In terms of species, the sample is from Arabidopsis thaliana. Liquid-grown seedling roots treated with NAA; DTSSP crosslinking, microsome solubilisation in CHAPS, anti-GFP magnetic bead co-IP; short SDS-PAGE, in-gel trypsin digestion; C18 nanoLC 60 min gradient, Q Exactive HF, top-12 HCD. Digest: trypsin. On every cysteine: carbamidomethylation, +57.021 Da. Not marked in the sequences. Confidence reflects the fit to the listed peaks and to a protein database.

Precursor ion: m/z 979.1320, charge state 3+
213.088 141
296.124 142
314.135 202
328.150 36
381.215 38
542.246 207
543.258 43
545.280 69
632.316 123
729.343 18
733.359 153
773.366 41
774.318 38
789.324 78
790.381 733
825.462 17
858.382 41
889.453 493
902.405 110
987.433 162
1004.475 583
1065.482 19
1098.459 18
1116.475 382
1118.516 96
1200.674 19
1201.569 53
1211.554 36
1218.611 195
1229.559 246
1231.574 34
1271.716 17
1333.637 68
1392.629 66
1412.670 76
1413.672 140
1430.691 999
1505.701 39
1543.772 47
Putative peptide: [Formyl]-DALKSGEEEELYLPDTIDVGTSNQQR, leaning, 80%
Peak labels:
213.088  int. PD
296.124  int. PDT-H2O
314.135  int. PDT
328.150  b3
542.246  int. PDTID
545.280  y4
632.316  y5
729.343  b7
733.359  y6
773.366  y7-NH3
790.381  y7
858.382  b8
889.453  y8
987.433  b9
1004.475  y9
1098.459  b10-H2O
1116.475  b10
1201.569  y11-NH3
1211.554  b11-H2O
1218.611  y11
1229.559  b11
1231.574  y22-H2O²⁺
1333.637  y12
1392.629  b12
1412.670  y13-H2O
1413.672  y13-NH3
1430.691  y13
1505.701  b13
1543.772  y14